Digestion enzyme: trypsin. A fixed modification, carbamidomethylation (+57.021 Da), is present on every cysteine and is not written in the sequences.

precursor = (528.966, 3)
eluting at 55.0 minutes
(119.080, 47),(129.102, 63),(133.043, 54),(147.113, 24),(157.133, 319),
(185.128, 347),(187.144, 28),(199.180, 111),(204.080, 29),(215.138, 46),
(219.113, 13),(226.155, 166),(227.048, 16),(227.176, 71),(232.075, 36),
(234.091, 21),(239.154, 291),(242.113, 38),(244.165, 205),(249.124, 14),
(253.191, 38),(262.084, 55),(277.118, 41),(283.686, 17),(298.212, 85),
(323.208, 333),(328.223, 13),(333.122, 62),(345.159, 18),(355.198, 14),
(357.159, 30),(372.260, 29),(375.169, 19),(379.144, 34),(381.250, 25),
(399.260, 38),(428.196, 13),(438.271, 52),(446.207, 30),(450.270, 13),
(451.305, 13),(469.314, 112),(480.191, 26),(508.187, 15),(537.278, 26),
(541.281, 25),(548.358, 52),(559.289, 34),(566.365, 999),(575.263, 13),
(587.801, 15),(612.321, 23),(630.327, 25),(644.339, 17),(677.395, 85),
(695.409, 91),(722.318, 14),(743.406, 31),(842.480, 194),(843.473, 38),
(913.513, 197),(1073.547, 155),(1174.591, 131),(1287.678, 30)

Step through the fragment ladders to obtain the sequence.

Since the precursor at m/z 528.966 has charge 3+, its neutral mass is 1583.876 Da.

y ions read from the C-terminal end; the starting point is water plus a proton (19.018):
y1 147.113: +128.095 = K
y2 244.165: +97.052 = P
y3 372.260: +128.095 = K
y4 469.314: +97.054 = P
y5 566.365: +97.051 = P
y6 695.409: +129.044 = E
y7 842.480: +147.071 = F
y8 913.513: +71.033 = A
y9 1073.547: +160.034 = C(+57.02)
y10 1174.591: +101.044 = T
y11 1287.678: +113.087 = L/I
How far from the last y ion to MH+? 297.21 = unidentified residues

Reading from the N-terminal end, the b series starts at a proton (1.007):
b2 185.128: +184.121 = a gap, perhaps A + L/I
b3 298.212: +113.084 = L/I
b(n) 743.406: +445.194 = unidentified residues

From these steps alone: [184.121]LLTCAFEPPKPK. I and L are not distinguished.

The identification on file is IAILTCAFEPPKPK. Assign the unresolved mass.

184.121 = IA (calculated 184.121)
The peptide's calculated mass is 1583.875 Da.

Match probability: 99%
Fragment assignments:
* 147.11 = y1+
* 244.17 = y2+
* 372.26 = y3+
* 469.31 = y4+
* 566.37 = y5+
* 283.69 = y5++
* 695.41 = y6+
* 842.48 = y7+
* 913.51 = y8+
* 1073.55 = y9+
* 537.28 = y9++
* 1174.59 = y10+
* 587.80 = y10++
* 1287.68 = y11+
* 644.34 = y11++
* 185.13 = b2+
* 298.21 = b3+
* 743.41 = b7+
* 129.10 = y1-H2O+
* 226.16 = y2-H2O+
* 451.31 = y4-H2O+
* 677.40 = y6-H2O+
* 157.13 = a2+
* 187.14 = LT-CO internal
* 199.18 = IL-CO internal
* 204.08 = CA-CO internal
* 215.14 = LT internal
* 219.11 = AF internal
* 227.18 = IL internal
* 232.08 = CA internal
* 234.09 = TC-CO internal
* 249.12 = FE-CO internal
* 262.08 = TC internal
* 277.12 = FE internal
* 323.21 = PPK internal
* 328.22 = ILT internal
* 333.12 = TCA internal
* 357.16 = LTC-H2O internal
* 375.17 = LTC internal
* 379.14 = CAF internal
* 399.26 = AILT internal
* 446.21 = LTCA internal
* 480.19 = TCAF internal
* 508.19 = CAFE internal
* 133.04 = immonium C(cam)